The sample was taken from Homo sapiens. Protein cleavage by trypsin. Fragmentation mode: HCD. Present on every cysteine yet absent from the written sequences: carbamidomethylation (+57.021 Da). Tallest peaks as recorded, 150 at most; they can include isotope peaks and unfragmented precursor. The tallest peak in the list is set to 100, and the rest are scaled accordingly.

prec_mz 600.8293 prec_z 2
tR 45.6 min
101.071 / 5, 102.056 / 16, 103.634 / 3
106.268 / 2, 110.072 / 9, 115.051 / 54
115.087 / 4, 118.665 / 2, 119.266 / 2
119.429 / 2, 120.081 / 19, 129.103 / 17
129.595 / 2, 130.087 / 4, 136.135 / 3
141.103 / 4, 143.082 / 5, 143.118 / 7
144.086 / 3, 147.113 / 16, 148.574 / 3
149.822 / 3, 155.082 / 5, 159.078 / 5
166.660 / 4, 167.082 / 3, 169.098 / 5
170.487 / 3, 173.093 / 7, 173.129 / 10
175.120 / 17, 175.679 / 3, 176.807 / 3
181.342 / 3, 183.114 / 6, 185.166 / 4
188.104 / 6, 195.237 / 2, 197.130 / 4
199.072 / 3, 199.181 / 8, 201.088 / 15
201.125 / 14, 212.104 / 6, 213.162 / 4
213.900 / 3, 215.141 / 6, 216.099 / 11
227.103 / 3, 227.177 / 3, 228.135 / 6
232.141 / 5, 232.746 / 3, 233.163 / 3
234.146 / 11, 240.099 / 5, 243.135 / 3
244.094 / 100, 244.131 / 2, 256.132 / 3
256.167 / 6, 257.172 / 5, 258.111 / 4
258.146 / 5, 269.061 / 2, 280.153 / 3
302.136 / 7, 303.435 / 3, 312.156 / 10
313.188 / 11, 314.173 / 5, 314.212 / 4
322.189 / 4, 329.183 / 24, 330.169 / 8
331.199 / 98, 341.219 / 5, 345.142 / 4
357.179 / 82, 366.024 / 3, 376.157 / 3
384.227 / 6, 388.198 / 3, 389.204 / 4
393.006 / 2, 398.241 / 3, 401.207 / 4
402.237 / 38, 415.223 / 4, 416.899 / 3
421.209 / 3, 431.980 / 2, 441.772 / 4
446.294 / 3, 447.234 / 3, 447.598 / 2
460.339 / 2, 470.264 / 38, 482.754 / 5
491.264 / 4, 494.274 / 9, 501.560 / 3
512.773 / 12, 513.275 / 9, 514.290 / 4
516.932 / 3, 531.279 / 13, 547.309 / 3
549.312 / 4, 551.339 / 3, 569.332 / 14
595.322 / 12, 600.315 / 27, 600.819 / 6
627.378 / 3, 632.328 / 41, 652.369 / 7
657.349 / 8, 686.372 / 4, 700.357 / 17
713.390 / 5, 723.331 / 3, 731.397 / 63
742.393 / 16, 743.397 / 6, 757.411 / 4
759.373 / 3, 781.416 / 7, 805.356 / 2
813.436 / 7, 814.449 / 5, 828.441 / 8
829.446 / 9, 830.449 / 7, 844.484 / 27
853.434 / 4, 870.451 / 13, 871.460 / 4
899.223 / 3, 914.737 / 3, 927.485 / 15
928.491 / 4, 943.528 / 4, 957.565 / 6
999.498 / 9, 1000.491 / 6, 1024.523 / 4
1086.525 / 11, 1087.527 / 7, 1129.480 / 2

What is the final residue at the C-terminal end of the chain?
Lysine [K].

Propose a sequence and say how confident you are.
(carb)-AELLVTEAPSK
Reliability: 99%
Could also be: none close

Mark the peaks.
{"102.056": "Imm-E", "115.051": "b1", "129.103": "y1-H2O", "130.087": "y1-NH3", "141.103": "internal AP-CO", "147.113": "y1", "169.098": "internal AP", "173.093": "internal EA-CO", "173.129": "internal VT-CO", "183.114": "internal VT-H2O", "185.166": "internal LV-CO", "199.181": "internal LL-CO", "201.088": "internal EA", "201.125": "internal VT", "213.162": "internal LV", "215.141": "internal EL-CO", "216.099": "a2", "227.177": "internal LL", "234.146": "y2", "243.135": "internal EL", "244.094": "b2", "256.132": "internal APS", "302.136": "internal TEA", "312.156": "internal VTE-H2O", "313.188": "y3-H2O", "314.173": "y3-NH3", "314.212": "internal LVT", "329.183": "a3", "330.169": "internal VTE", "331.199": "y3", "357.179": "b3", "384.227": "y4-H2O", "401.207": "internal VTEA", "402.237": "y4", "470.264": "b4", "531.279": "y5", "569.332": "b5", "632.328": "y6", "652.369": "b6-H2O", "713.390": "y7-H2O", "731.397": "y7", "781.416": "b7-H2O", "844.484": "y8", "957.565": "y9"}

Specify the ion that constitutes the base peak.
Ion: b2. m/z: 244.094. Corresponds to the first 2 residues (AE), charge 1+.